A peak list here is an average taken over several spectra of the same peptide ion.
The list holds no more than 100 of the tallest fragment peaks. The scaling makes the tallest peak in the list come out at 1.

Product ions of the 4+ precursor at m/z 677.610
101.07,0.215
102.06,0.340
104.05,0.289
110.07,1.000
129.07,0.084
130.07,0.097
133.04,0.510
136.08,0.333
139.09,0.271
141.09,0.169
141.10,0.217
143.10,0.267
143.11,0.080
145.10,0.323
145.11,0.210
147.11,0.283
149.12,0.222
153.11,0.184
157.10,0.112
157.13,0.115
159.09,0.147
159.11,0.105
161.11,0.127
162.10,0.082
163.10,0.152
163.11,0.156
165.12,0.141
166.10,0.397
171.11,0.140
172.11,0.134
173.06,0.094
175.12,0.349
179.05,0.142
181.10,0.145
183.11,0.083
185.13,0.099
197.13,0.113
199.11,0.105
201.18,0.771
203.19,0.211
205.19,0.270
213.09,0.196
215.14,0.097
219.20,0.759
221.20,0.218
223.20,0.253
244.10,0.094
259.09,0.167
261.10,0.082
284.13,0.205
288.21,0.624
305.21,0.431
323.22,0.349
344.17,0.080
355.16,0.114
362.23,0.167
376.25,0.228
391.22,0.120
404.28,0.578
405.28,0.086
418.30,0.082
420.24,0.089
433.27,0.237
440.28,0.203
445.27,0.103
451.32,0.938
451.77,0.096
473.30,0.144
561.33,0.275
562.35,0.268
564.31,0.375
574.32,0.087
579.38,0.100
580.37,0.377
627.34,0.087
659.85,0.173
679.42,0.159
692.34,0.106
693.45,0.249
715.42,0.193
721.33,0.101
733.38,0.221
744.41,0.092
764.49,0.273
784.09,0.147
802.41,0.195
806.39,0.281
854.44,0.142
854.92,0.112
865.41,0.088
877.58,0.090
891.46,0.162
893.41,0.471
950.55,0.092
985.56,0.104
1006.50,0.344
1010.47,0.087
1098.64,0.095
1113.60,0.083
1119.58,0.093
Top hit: (itraq8)-GAQN(deam)GC(cam)IIAGDNPDAALALEK(itraq8)
Chance of being right: 99%
PTMs: an iTRAQ 8-plex tag on the N-terminus, deamidation on N4, carbamidomethylation on C6 and an iTRAQ 8-plex tag on K21 | Share of listed intensity explained: 26% | Source protein: Carbamoyl phosphate synthase small chain (carA, P0A6F1) | Order not shown by the fragments: N4-G5, A9-A16
Labelled peaks: 451.32 [y_1]; 133.04 [imm. C(cam)]; 893.41 [b_6]; 305.21 [intact tag]; 580.37 [y_2]; 1006.50 [b_7]; 102.06 [imm. E]; 561.33 [b_3]; 764.49 [y_4]; 562.35 [y_2-H2O]; 693.45 [y_3]; 433.27 [b_2]; 733.38 [b_5]; 101.07 [imm. Q]; 362.23 [b_1]; 1119.58 [b_8]; 877.58 [y_5]; 865.41 [a_6]; 405.28 [a_2]

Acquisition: The sample analysed here came from Escherichia coli. Fragmentation used: HCD.